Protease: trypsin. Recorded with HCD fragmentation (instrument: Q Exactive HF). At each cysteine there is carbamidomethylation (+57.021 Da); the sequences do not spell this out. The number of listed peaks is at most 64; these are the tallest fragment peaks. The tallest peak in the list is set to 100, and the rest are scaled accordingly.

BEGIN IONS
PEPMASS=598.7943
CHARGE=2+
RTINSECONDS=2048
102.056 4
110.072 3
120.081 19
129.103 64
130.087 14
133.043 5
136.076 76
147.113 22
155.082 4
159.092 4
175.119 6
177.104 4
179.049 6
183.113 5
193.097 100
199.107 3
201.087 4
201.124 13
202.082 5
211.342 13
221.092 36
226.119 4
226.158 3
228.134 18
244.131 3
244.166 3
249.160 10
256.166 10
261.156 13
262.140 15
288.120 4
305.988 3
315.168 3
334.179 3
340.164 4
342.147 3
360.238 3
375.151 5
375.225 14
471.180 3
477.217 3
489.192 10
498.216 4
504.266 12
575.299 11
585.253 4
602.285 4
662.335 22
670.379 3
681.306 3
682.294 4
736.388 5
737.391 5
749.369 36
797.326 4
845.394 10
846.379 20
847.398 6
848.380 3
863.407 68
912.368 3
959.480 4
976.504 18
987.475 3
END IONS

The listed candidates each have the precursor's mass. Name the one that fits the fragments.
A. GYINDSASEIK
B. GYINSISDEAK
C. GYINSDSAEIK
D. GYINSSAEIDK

D
Matched b and y ions stand at 6 for A, 7 for B, 7 for C and 11 for D.

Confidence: secure
Matched peaks:
m/z 102.06: imm(E)
m/z 129.10: y1-H2O
m/z 130.09: y1-NH3
m/z 136.08: imm(Y)
m/z 147.11: y1
m/z 193.10: a2
m/z 201.09: internal AE
m/z 202.08: internal NS
m/z 221.09: b2
m/z 228.13: internal IN
m/z 244.13: y2-H2O
m/z 262.14: y2
m/z 288.12: internal SAE
m/z 315.17: internal INS
m/z 334.18: b3
m/z 375.15: internal SSAE
m/z 375.23: y3
m/z 504.27: y4
m/z 575.30: y5
m/z 662.34: y6
m/z 749.37: y7
m/z 845.39: y8-H2O
m/z 846.38: y8-NH3
m/z 863.41: y8
m/z 959.48: y9-NH3
m/z 976.50: y9